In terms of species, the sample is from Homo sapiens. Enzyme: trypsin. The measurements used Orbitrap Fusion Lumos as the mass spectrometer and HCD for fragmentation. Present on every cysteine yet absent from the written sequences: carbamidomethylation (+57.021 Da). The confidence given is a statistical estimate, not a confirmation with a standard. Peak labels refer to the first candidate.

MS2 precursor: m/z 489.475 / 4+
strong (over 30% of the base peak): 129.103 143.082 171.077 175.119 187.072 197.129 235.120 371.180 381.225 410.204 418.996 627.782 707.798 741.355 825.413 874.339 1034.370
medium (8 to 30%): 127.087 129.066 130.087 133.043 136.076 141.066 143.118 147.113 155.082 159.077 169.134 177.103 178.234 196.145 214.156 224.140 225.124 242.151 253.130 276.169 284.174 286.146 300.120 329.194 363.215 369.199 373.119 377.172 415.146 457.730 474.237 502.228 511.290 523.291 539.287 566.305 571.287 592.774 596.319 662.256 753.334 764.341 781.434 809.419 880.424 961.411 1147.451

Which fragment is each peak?
129.10 → y1-H2O
130.09 → y1-NH3
133.04 → imm C(cam)
147.11 → y1
214.16 → a2
224.14 → b2-H2O
225.12 → b2-NH3
242.15 → b2
284.17 → y2
363.22 → y3-H2O
373.12 → int DPC
377.17 → y6²⁺
381.23 → y3
410.20 → b4-H2O
502.23 → int TERD
523.29 → b5-H2O
592.77 → b10-H2O²⁺
627.78 → y10²⁺
707.80 → y11²⁺
753.33 → y6
764.34 → y12²⁺

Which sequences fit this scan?
QLGELCTERDPCDPHK (secure, 99%)

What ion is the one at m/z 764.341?
It is y12²⁺ at m/z 764.341: the last 12 residues (LCTERDPCDPHK), charge 2+.

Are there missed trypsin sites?
1 found, after R9.

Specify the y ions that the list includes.
y1, y2, y3, y6, y10, y11 and y12.